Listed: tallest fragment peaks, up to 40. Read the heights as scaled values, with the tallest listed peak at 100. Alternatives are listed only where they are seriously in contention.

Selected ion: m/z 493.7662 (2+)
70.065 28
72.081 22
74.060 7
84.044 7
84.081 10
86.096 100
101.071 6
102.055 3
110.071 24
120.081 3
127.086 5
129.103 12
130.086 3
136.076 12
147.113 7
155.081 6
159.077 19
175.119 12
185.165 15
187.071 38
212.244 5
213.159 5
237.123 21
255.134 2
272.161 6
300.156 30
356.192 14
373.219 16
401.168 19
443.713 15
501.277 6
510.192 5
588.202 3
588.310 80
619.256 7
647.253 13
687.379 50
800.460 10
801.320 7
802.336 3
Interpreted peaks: y1+ +R (175.119), y3+ +PT (373.219), y4+ +Q (501.277), y5+ +S (588.310), y6+ +V (687.379), y7+ +L (800.460), b2+ +DA (187.071), b3+ +L (300.156), y3-NH3+ (356.192), a2+ (159.077), a3+ (272.161), int. LV-CO (185.165), int. LV (213.159), immonium P (70.065), immonium V (72.081), immonium T (74.060), immonium Q-NH3 (84.044), immonium L/I (86.096), immonium Q (101.071)
Hits:
#1 DALVSQPTR, 99%
PTMs: none
Error: -1.4 ppm
Share of listed intensity explained: 72%
Cleavages seen: 6 of 8
Protein: Collagen alpha-1(XIV) chain (COL14A1, Q05707)
Position in protein: 1267-1275
Species: Homo sapiens
Precursor neutral mass: 985.518 Da

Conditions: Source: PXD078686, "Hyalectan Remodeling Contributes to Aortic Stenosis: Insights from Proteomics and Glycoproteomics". Sample origin: Homo sapiens. Recorded for this sample: material: aortic valve leaflet; extract: 4 M guanidine hydrochloride extract (core matrisome), deglycosylated. The enzyme used for digestion was trypsin. Recorded with HCD fragmentation (instrument: Q Exactive HF).